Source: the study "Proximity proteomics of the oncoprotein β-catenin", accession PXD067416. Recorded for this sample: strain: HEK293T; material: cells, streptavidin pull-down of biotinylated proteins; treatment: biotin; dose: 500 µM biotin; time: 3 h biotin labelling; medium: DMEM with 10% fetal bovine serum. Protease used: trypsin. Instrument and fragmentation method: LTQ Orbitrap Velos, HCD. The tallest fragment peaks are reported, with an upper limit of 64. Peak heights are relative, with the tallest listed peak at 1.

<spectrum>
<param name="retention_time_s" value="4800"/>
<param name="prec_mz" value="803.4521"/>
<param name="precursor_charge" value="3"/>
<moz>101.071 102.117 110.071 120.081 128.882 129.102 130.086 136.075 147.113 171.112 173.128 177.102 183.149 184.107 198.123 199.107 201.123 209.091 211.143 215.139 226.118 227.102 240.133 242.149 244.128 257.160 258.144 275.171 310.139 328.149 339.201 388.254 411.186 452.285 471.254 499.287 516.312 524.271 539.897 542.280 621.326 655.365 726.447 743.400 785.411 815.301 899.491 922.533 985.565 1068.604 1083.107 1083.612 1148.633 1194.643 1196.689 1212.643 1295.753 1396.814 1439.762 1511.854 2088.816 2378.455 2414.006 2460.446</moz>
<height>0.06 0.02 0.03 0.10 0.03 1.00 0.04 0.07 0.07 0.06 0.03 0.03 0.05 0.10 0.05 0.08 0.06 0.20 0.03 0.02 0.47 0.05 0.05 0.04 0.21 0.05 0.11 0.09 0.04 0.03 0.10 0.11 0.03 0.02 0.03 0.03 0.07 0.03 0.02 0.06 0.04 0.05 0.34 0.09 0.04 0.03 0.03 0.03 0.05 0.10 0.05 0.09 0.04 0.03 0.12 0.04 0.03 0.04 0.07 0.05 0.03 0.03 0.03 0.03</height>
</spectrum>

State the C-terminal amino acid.
K = lysine.

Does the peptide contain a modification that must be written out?
Nope.

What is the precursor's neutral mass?
Take the m/z, subtract 1.00728, multiply what remains by 3, and you get 2407.334 Da.

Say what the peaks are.
147.113 (y(1)+ +K); 275.171 (y(2)+ +Q); 388.254 (y(3)+ +I); 516.312 (y(4)+ +Q); 726.447 (y(6)+ +PI); 1068.604 (y(9)+ +DNL); 1196.689 (y(10)+ +K); 1295.753 (y(11)+ +V); 1396.814 (y(12)+ +T); 1083.107 (y(19)++); 244.128 (b(2)+ +DK); 1212.643 (b(11)+); 129.102 (y(1)-H2O+); 130.086 (y(1)-NH3+); 257.160 (y(2)-H2O+); 258.144 (y(2)-NH3+); 499.287 (y(4)-NH3+); 226.118 (b(2)-H2O+); 227.102 (b(2)-NH3+); 328.149 (b(6)-NH3++); 1194.643 (b(11)-H2O+); 339.201 (int PIQ); 452.285 (int LPIQ); 471.254 (int KDNL); 542.280 (int PTETL); 655.365 (int PTETLL); 101.071 (immonium Q); 1083.612 (y(19)++ M+1)

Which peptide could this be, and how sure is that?
DKPTETLLNTVKDNLPIQIQK
Probability: 0.99
Other possibilities: none found